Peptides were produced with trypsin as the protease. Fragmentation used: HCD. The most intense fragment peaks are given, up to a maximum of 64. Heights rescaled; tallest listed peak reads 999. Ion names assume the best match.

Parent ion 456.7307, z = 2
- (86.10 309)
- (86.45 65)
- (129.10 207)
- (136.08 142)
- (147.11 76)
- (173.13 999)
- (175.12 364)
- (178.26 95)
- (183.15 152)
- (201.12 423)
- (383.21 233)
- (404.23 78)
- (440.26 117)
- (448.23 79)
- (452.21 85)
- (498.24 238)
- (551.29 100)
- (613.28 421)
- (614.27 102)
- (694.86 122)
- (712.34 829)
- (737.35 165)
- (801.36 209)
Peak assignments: y1 = 175.12, y3 = 383.21, y4 = 498.24, b2 = 201.12, a2 = 173.13, immonium L/I = 86.10
Shortlist:
* SIVDDAHR - 0.99
Backbone bonds with an ion: 4 of 7 | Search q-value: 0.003